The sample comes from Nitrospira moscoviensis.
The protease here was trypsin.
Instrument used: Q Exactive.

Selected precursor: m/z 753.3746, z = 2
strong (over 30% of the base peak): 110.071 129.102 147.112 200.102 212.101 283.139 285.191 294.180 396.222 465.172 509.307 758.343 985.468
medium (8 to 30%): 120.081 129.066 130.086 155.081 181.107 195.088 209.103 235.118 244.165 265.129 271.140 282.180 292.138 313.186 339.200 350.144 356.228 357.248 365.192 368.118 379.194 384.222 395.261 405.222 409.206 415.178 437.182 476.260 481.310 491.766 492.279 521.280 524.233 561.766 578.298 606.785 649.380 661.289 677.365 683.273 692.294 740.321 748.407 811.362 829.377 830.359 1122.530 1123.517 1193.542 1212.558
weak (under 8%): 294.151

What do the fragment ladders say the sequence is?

Converting the precursor at m/z 753.3746 (2+) to neutral mass gives 1504.735 Da.

For the y series, read from the C-terminus and start from water plus a proton (19.018):
y1 147.112: +128.094 = K
y2 294.180: +147.068 = F
y3 409.206: +115.026 = D
y4 524.233: +115.027 = D
y5 661.289: +137.056 = H
y6 758.343: +97.054 = P
y7 829.377: +71.034 = A
y ion 985.468: +156.091 = maybe R, or G + V; order not shown
y ion 1122.530: +137.062 = H
From the final y ion to the full peptide (MH+): 383.21 = residues not identified by this step

Stepping through the b ions from the N-terminus, beginning from a proton (1.007):
b ion 129.066: +128.059 = maybe Q, or A + G; order not shown
b ion 200.102: +71.036 = A
b ion 313.186: +113.084 = L/I
b ion 384.222: +71.036 = A
b ion 521.280: +137.058 = H
b ion 578.298: +57.018 = G
b ion 677.365: +99.067 = V
b ion 748.407: +71.042 = A
b ion 1212.558: +464.151 = residues not identified by this step
The last b ion falls 275.17 short of MH+ minus water, which corresponds to maybe F + K; order not shown

That gives (128.059 Da)ALAHGVAPHDDFK; these steps do not settle the rest. I and L are not distinguished.

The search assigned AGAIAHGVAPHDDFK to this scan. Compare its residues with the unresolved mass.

The gap of 128.059 is AG, calculated 128.059.
The peptide's calculated mass is 1504.742 Da.

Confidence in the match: 0.99
Peaks accounted for:
ion	m/z
y1	147.112
y2	294.180
y3	409.206
y4	524.233
y5	661.289
y6	758.343
y7	829.377
y9	985.468
y10	1122.530
y10^2+	561.766
b2	129.066
b3	200.102
b4	313.186
b5	384.222
b6	521.280
b7	578.298
b8	677.365
b9	748.407
b11^2+	491.766
b13	1212.558
b13^2+	606.785
y1-18	129.102
y1-17	130.086
y7-18	811.362
a4	285.191
a5	356.228
int AH-28	181.107
int HG	195.088
int AH	209.103
int PH	235.118
int PHD	350.144
int AHGV	365.192
int HDD	368.118
int VAPH	405.222
int PHDD	465.172
immonium H	110.071
immonium F	120.081